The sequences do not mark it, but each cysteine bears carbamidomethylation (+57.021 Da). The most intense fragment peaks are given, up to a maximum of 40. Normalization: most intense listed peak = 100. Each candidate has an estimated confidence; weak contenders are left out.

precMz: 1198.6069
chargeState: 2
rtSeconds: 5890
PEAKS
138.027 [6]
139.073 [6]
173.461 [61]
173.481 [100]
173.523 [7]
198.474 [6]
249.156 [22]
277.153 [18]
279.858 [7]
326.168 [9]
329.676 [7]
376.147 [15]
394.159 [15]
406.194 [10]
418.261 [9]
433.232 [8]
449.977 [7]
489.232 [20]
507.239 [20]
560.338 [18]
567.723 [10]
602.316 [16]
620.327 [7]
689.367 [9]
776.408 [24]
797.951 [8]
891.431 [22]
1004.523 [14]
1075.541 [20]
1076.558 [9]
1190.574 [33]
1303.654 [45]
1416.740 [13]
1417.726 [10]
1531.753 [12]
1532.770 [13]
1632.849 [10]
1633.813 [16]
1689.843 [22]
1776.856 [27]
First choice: IYETLSGTDILDAIDSEAAGTLK
How sure: 99%
PTMs: none
Formula: C104H170N24O40
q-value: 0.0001
Observed mass: 2395.199 Da
What each peak is:
mz,ion
418.261,y_4
560.338,y_6
689.367,y_7
776.408,y_8
891.431,y_9
1004.523,y_10
1190.574,y_12
1303.654,y_13
1416.740,y_14
1531.753,y_15
1632.849,y_16
1689.843,y_17
1776.856,y_18
277.153,b_2
406.194,b_3
507.239,b_4
620.327,b_5
489.232,b_4-H2O
602.316,b_5-H2O
1075.541,b_10-H2O
249.156,a_2
376.147,internal YET-H2O
394.159,internal YET
1532.770,y_15+i

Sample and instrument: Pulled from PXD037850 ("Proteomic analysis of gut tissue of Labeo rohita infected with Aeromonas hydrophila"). Origin (species): Labeo rohita. Conditions of this sample: material: intestine tissue; treatment: vehicle (PBS injection); time: 48 hours post infection. Digestion: trypsin. Fragmentation: HCD; instrument: Orbitrap Fusion.